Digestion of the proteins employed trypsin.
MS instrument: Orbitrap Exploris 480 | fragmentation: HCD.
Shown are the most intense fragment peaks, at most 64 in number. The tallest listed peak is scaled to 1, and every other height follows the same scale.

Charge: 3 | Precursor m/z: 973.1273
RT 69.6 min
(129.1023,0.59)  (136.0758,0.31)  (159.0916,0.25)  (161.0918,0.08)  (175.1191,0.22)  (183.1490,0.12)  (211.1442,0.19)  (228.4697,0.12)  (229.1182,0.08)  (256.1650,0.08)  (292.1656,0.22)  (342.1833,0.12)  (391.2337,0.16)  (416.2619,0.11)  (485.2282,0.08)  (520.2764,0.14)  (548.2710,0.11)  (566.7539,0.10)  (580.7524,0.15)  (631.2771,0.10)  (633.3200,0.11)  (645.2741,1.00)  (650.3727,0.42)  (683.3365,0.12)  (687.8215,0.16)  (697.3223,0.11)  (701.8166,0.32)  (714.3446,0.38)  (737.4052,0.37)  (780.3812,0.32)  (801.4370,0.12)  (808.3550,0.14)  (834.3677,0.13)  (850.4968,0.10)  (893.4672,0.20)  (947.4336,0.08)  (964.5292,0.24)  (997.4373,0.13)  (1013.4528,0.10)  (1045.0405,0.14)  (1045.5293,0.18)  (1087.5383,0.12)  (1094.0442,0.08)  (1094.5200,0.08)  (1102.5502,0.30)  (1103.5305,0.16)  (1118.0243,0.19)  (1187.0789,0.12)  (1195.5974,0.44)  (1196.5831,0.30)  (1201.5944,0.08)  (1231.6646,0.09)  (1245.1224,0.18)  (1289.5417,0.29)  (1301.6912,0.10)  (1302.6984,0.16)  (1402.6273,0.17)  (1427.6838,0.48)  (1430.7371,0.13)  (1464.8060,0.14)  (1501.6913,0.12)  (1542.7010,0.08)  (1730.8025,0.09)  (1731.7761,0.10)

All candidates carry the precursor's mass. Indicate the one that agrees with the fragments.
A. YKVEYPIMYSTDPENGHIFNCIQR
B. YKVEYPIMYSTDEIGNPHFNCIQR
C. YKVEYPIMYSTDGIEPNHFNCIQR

A
Per candidate, the matched b and y ions number 17 for A, 15 for B and 15 for C.

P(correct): 0.99
Assignments: 136.08 (imm(Y)) | 175.12 (y1) | 292.17 (b2) | 342.18 (int PIM) | 391.23 (b3) | 416.26 (y3) | 520.28 (b4) | 633.32 (y5) | 683.34 (b5) | 714.34 (y12++) | 780.38 (b6) | 893.47 (b7) | 947.43 (y16++) | 1087.54 (y9) | 1118.02 (y19++) | 1201.59 (y10) | 1427.68 (y12) | 1542.70 (y13) | 1730.80 (y15)